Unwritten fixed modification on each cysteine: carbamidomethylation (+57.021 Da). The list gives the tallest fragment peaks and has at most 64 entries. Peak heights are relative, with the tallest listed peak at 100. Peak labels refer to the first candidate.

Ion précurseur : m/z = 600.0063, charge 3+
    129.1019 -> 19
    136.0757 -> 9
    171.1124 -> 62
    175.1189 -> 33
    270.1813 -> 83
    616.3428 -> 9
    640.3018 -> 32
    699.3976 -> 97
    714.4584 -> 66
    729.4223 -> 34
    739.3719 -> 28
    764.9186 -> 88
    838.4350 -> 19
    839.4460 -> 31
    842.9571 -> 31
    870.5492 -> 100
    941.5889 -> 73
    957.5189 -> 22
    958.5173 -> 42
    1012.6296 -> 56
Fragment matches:
175.1189: y_1 +R
714.4584: y_6
870.5492: y_8 +GV
941.5889: y_9 +A
1012.6296: y_10 +A
699.3976: y_14(2+)
764.9186: y_15(2+) +M
842.9571: y_17(2+) +GV
171.1124: b_2 +IG
270.1813: b_3 +V
640.3018: b_7-18
Peptide call: IGVMGAEQAAGVLAQVKR
Posterior probability: 99%
PTMs: none | Monoisotopic mass: 1796.9931 Da | Precursor mass error: +2.2 ppm | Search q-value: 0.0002 | Protein's organism: Pseudomonas putida | Neutral mass: 1796.997 Da
Probable second peptide in the scan: RPEQEVVPMLLEQAR (3+), giving y_5 616.3428, y_6 729.4223, b_6 739.3719, y_8 957.5189

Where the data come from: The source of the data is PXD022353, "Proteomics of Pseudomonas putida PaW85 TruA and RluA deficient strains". The material is from Pseudomonas putida KT2440. Sample details: strain: PaW85 (KT2440 isogenic); material: whole cells; genotype: wild type; medium: M9 glucose + casamino acids; time: mid-log phase. Digestion was done with trypsin. These spectra were measured on LTQ Orbitrap XL.